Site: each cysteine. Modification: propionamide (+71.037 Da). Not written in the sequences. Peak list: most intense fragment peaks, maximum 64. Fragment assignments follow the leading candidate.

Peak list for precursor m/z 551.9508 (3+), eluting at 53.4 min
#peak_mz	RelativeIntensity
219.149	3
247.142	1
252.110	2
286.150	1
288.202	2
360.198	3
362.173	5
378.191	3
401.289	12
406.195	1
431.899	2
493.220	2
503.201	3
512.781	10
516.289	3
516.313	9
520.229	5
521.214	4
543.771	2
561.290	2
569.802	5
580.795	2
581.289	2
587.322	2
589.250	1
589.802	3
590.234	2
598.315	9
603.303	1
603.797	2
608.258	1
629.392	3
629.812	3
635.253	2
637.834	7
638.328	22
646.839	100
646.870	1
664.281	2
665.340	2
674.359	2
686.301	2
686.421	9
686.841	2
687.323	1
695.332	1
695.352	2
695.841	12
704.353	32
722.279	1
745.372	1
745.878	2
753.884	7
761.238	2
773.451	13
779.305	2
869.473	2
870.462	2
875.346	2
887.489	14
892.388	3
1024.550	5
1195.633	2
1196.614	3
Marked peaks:
  288.202 y2 +LR
  401.289 y3 +L
  516.313 y4 +D
  629.392 y5 +I
  686.421 y6 +G
  773.451 y7 +S
  887.489 y8 +N
  1024.550 y9 +H
  512.781 y9(2+)
  569.802 y10(2+) +N
  1195.633 y11 +G
  598.315 y11(2+)
  646.839 y12(2+) +P
  704.353 y13(2+) +D
  753.884 y14(2+) +V
  247.142 b2 +FV
  362.173 b3 +D
  869.473 y8-18
  870.462 y8-17
  561.290 y10-17(2+)
  589.802 y11-17(2+)
  637.834 y12-18(2+)
  638.328 y12-17(2+)
  695.352 y13-18(2+)
  695.841 y13-17(2+)
  745.372 y14-17(2+)
  219.149 a2
  252.110 int. NH
  520.229 int. PGNHN
  745.878 y14-17(2+) 13C
Rank 1: FVDPGNHNSGIDLLR
Assignment confidence: 0.99
Lower-ranked matches: none in contention
Molecular formula: C72H112N22O23; Calculated monoisotopic mass: 1652.8271 Da; Mass error: +2.1 ppm; Intensity explained: 81%; Bond coverage: 13 of 14

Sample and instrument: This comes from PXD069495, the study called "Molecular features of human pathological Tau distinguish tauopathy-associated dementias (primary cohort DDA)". Sampled organism(s): Homo sapiens. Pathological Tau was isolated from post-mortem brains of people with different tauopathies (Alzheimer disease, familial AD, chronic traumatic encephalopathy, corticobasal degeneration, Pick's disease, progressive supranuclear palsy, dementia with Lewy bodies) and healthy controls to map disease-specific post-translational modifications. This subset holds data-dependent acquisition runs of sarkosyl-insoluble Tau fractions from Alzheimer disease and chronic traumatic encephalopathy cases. Experimental condition: material: cerebral cortex; clinical group: chronic traumatic encephalopathy; extract: sarkosyl-insoluble fraction. Proteins were digested with trypsin. MS instrument: timsTOF Pro.